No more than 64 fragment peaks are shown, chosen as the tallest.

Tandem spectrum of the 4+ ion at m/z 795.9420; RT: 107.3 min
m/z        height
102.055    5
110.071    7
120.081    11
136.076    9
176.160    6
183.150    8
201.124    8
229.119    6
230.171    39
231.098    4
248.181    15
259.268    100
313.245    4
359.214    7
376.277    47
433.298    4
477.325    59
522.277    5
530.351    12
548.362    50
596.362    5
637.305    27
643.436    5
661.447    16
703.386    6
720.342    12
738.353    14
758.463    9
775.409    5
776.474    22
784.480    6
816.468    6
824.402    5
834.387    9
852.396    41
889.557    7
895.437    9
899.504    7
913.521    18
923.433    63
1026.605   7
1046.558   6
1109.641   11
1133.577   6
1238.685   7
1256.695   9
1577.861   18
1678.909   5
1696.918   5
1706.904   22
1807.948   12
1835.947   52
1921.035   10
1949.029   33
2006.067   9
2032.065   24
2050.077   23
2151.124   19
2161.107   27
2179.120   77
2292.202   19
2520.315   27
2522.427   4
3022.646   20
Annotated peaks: y(1) = 376.28 | y(2) = 477.33 | y(3) = 548.36 | y(4) = 661.45 | y(5) = 776.47 | y(6) = 889.56 | b(1) = 359.21 | b(2) = 522.28 | b(3) = 637.31 | b(4) = 738.35 | b(5) = 852.40 | b(6) = 923.43 | b(8) = 1133.58 | b(10) = 1577.86 | b(11) = 1706.90 | b(12) = 1835.95 | b(13) = 1949.03 | b(14) = 2050.08 | b(15) = 2179.12 | b(16) = 2292.20 | b(18) = 2520.32 | y(3)-18 = 530.35 | y(4)-18 = 643.44 | y(5)-18 = 758.46 | b(4)-18 = 720.34 | b(5)-18 = 834.39 | b(14)-18 = 2032.07 | b(15)-18 = 2161.11 | a(5) = 824.40 | a(6) = 895.44 | a(11) = 1678.91 | a(12) = 1807.95 | a(13) = 1921.04 | a(15) = 2151.12 | int IS = 201.12 | int LD = 229.12 | int TE = 231.10 | int SK(tmt)EE = 703.39 | int PISK(tmt)E = 784.48 | int PISK(tmt)EE = 913.52 | Imm-E = 102.06 | Imm-Y = 136.08 | whole tag = 230.17
Best candidate: (tmt)-EYDTNAPISK(tmt)EELTELLDLATK(tmt)
How sure: 99%
PTMs: a TMT 6/10/11-plex tag on the N-terminus, a TMT 6/10/11-plex tag on K10 and a TMT 6/10/11-plex tag on K22
Precursor error: -1.0 ppm
Matched intensity: 78%
Protein match: Putative NAD(P)H nitroreductase YodC (yodC, P81102)

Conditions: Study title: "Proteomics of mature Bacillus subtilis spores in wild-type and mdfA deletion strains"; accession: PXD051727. The sample originates from Bacillus subtilis PY79. Sample conditions: strain: PY79; material: mature spores; extract: high pH reversed-phase peptide fraction; fraction: 4. Digestion of the proteins employed trypsin. Instrument used: Orbitrap Fusion.